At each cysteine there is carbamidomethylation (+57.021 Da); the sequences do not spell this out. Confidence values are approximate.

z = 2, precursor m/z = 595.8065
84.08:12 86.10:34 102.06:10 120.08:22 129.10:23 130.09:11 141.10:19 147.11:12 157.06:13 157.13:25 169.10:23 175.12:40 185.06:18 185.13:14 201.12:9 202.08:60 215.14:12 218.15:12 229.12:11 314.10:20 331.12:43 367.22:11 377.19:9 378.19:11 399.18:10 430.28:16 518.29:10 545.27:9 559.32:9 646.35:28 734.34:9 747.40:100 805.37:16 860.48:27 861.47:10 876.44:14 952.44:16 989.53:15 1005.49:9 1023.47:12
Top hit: SNEITSEAALR (99%)
Modified residues: none; Molecular formula: C48H83N15O20; Share of listed intensity explained: 60%; Cleavages seen: 7 of 10; Protein: Oxidoreductase (OGH68_20110, A0ABY6IA00); Position in protein: 44-54; Organism: Streptomyces peucetius; Stretches of unproven order: S1-N2, A8-L10
Peak assignments:
84.08 12 unassigned
86.10 34 imm. L/I
102.06 10 imm. E
120.08 22 unassigned
129.10 23 unassigned
130.09 11 unassigned
141.10 19 unassigned
147.11 12 unassigned
157.06 13 unassigned
157.13 25 int. AL-CO
169.10 23 unassigned
175.12 40 y1+
185.06 18 b2-NH3+
185.13 14 int. AL
201.12 9 unassigned
202.08 60 b2+
215.14 12 int. IT
218.15 12 unassigned
229.12 11 unassigned
314.10 20 b3-NH3+
331.12 43 b3+
367.22 11 unassigned
377.19 9 unassigned
378.19 11 unassigned
399.18 10 unassigned
430.28 16 y4+
518.29 10 unassigned
545.27 9 unassigned
559.32 9 y5+
646.35 28 y6+
734.34 9 unassigned
747.40 100 y7+
805.37 16 unassigned
860.48 27 y8+
861.47 10 unassigned
876.44 14 unassigned
952.44 16 unassigned
989.53 15 y9+
1005.49 9 unassigned
1023.47 12 unassigned

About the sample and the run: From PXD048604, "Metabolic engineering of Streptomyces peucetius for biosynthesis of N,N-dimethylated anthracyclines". Sample source (organism): Streptomyces peucetius subsp. caesius. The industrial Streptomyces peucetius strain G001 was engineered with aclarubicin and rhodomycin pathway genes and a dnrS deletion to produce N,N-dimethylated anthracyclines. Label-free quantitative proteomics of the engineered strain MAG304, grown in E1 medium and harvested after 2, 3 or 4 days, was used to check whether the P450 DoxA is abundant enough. Digestion: trypsin. Note that the data were acquired on Q Exactive HF with HCD fragmentation.